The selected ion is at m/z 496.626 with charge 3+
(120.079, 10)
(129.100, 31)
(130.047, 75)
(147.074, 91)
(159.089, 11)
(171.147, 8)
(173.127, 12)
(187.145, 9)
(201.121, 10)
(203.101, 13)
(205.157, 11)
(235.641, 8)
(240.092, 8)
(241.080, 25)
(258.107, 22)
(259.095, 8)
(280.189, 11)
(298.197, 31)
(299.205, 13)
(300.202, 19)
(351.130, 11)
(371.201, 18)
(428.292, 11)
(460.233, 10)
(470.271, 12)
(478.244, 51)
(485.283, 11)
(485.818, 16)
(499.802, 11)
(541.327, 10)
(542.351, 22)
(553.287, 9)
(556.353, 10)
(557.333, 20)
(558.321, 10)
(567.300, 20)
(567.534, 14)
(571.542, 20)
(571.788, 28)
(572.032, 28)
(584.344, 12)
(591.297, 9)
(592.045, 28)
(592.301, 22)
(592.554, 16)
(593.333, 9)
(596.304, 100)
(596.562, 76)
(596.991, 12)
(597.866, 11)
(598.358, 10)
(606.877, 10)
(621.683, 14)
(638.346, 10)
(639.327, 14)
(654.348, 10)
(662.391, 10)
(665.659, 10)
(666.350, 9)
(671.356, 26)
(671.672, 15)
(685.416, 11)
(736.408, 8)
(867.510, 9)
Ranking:
1. KSIVEKSILLTEQ (secure)
PTMs: none | Elemental formula: C66H118N16O22 | Share of listed intensity explained: 25% | Backbone bonds with an ion: 7 of 12 | Measured neutral mass: 1486.856 Da | Residues the ladder does not order: K1-V4, S7-L9
Peak labels: {"y1": 147.074, "b4": 428.292, "b5": 557.333, "b6": 685.416, "b9 2+": 499.802, "b10 2+": 556.353, "b11 2+": 606.877, "y1-NH3": 130.047, "y2-H2O": 258.107, "y2-NH3": 259.095, "b8-H2O": 867.510, "b11-H2O 2+": 597.866, "b11-NH3 2+": 598.358, "b12-H2O 2+": 662.391}

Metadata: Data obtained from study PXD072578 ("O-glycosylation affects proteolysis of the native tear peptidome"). The origin of the sample is Homo sapiens. Endogenous (native) tear fluid peptides were profiled to characterise circulating O-glycopeptides and how O-glycan proximity affects proteolytic cleavage. Tear fluid from two individual donors and one pooled sample was analysed label-free without enzymatic digestion. Conditions of this sample: material: tear fluid; extract: endogenous peptides (10 kDa filtrate). The analysis was done without digesting the sample with a protease. Instrument: Orbitrap Eclipse, HCD.